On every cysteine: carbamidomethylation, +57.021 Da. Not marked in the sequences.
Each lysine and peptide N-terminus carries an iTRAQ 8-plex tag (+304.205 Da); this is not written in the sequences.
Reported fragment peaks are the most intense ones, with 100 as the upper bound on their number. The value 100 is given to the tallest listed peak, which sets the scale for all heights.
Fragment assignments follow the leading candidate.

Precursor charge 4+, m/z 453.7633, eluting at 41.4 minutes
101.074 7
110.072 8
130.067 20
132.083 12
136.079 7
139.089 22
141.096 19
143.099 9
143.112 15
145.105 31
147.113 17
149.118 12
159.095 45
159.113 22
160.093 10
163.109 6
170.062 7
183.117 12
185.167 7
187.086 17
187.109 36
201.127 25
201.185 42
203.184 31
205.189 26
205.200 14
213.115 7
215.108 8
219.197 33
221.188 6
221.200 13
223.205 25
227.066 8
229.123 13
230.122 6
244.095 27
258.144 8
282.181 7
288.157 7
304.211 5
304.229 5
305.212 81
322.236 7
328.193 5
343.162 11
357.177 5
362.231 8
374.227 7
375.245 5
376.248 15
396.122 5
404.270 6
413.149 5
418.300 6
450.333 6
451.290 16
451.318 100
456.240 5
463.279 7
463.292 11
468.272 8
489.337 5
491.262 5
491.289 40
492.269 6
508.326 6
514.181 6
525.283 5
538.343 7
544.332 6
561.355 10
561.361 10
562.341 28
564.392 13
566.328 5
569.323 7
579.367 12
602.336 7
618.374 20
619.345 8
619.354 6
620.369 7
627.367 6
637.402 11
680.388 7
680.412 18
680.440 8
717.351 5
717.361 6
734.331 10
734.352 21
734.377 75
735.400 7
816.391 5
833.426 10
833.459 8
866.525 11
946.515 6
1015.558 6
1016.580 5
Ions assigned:
- y1, 451.318
- y2, 579.367
- y3, 680.412
- y5, 866.525
- b1, 491.289
- b2, 619.354
- b3, 734.377
- b4, 833.459
- b5, 946.515
- y2-17, 562.341
- b2-17, 602.336
- b3-17, 717.351
- b6-18, 1015.558
- a1, 463.292
- int SVT, 288.157
- int QDV, 343.162
- cleaved tag, 305.212
ID: WQDVLSVTQK
P(correct): 99%
Next best: n/a
Molecular formula: C68[13C]14H134N20[15N]2O23
Theoretical neutral mass: 1811.0403 Da
Error: -8.9 ppm
Matched intensity: 31%
Backbone bonds with an ion: 8 of 9
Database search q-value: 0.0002
Source protein: Tetratricopeptide repeat protein 38 (TTC38, A0ABI8A2Z4)
Residues: 287-296

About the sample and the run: organism=Felis catus. Conditions of this sample: time: 7 days post-infection. Cleaved with trypsin. The peptides were measured on TripleTOF 5600.